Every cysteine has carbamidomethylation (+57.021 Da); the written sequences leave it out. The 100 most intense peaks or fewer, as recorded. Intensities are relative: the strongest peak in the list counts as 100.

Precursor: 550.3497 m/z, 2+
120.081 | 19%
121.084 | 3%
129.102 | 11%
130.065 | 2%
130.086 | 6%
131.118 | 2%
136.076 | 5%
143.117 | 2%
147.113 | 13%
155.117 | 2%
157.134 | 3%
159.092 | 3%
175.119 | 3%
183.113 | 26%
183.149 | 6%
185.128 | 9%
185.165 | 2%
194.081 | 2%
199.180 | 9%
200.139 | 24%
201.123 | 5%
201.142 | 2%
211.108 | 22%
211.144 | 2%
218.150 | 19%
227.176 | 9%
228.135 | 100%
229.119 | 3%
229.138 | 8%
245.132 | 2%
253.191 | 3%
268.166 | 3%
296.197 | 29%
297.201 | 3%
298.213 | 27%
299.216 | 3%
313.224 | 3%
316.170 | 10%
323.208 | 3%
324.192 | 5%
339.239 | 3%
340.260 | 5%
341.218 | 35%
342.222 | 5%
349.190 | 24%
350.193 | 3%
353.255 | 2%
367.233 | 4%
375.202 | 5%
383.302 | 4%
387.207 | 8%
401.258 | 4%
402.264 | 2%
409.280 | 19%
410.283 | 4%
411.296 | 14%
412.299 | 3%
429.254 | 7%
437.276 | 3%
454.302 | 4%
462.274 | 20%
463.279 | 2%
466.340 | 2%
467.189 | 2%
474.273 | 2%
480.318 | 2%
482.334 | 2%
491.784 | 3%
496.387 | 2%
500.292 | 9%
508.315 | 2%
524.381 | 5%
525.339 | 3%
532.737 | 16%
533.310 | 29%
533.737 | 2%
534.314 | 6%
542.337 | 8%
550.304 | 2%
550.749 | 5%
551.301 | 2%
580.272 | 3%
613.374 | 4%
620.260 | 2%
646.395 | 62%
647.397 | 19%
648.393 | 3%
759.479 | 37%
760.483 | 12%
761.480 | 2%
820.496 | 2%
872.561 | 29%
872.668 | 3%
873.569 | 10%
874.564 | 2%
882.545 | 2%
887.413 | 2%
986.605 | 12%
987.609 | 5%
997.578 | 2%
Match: LNLLLALMAK (near certain, 99%)
Modified residues: none | Molecular formula: C51H94N12O12S | Theoretical neutral mass: 1098.6835 Da | Mass error: +1.2 ppm | Bonds covered: 9 of 9 | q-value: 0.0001 | Protein match: Trk system potassium uptake protein TrkA (trkA, A0A857DJZ2) | Residues: 306-315 | Precursor neutral mass: 1098.685 Da | Residues the ladder does not order: none
Peaks accounted for: 129.10 is y(1)-H2O, 130.09 is y(1)-NH3, 147.11 is y(1), 157.13 is int. LA-CO, 185.13 is int. LA, 199.18 is int. LL-CO, 200.14 is a(2), 201.12 is y(2)-NH3, 201.14 is a(2) isotope, 211.11 is b(2)-NH3, 218.15 is y(2), 227.18 is int. LL, 228.14 is b(2), 229.14 is b(2) isotope, 245.13 is int. LM, 298.21 is int. LLA, 299.22 is int. LLA isotope, 313.22 is a(3), 316.17 is int. ALM, 323.21 is b(3)-H2O, 324.19 is b(3)-NH3, 340.26 is int. LLL, 341.22 is b(3), 342.22 is b(3) isotope, 349.19 is y(3), 350.19 is y(3) isotope, 387.21 is int. ALMA, 411.30 is int. LLLA, 412.30 is int. LLLA isotope, 429.25 is int. LALM, 437.28 is b(4)-NH3, 454.30 is b(4), 462.27 is y(4), 463.28 is y(4) isotope, 533.31 is y(5), 534.31 is y(5) isotope, 646.40 is y(6), 647.40 is y(6) isotope, 759.48 is y(7), 760.48 is y(7) isotope, 761.48 is y(7) 2nd isotope, 872.56 is y(8), 873.57 is y(8) isotope, 882.55 is b(8), 986.61 is y(9), 987.61 is y(9) isotope

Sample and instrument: The sample under study is from Dehalobacter restrictus. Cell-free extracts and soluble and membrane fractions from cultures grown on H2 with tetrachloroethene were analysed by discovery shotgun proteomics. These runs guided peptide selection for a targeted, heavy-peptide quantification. The sample was digested using trypsin. For these measurements the instrument was Orbitrap Exploris 480 and fragmentation was done by HCD.